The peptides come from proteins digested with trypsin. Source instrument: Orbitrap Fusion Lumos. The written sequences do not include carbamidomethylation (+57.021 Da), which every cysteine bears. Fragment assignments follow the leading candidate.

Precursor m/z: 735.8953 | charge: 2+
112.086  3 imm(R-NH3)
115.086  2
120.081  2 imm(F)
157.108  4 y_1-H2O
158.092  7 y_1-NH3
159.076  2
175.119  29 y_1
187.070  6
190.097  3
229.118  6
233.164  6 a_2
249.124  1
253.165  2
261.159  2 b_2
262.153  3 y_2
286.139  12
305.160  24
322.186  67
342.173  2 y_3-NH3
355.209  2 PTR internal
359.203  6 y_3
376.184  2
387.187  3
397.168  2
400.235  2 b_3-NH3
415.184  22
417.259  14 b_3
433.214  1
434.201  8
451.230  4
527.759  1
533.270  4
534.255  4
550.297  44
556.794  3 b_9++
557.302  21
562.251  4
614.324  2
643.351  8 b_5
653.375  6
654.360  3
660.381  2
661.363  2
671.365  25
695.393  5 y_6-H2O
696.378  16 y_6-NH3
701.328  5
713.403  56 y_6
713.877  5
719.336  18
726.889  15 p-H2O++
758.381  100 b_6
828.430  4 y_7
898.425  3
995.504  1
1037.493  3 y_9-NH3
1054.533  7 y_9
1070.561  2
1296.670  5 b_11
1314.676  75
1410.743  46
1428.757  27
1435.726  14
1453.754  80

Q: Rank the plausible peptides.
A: FLRPEDPTRPSR - secure, 99%

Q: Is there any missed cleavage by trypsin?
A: No missed sites.

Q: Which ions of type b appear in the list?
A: b2, b3, b5, b6, b9 and b11.